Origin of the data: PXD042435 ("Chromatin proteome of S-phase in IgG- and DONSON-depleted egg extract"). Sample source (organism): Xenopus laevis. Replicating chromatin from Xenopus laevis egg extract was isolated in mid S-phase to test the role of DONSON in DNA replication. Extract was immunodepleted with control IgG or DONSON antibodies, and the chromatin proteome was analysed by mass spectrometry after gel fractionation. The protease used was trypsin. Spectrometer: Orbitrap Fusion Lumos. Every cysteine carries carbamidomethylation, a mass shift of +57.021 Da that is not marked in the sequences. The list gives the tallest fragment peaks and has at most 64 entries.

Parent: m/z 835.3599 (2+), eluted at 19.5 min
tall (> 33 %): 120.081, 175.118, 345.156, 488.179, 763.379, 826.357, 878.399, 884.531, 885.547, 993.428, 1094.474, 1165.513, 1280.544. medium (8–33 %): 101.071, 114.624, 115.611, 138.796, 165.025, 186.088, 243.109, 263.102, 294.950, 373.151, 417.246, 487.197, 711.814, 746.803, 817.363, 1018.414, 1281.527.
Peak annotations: y1 +R (175.12) | y3 +EL (417.25) | y6 +SCV (763.38) | y7 +D (878.40) | y8 +D (993.43) | y9 +T (1094.47) | y10 +A (1165.51) | y11 +D (1280.54) | b2 +QG (186.09) | b3 +G (243.11) | b4-NH3 (373.15) | b5-H2O (487.20) | b5-NH3 (488.18) | a1 (101.07) | p-H2O++ (826.36) | FD internal (263.10) | Imm-F (120.08)
Proposed peptides:
  QGGFDATDDSCVELR, 99%
Calculated mass: 1668.7050 Da; Precursor error: +0.2 ppm; Matched intensity: 69%; Bond coverage: 10 of 14; Protein match: Bromodomain adjacent to zinc finger domain protein 1A (baz1a.S, A0A1L8EZM3); Observed mass: 1668.705 Da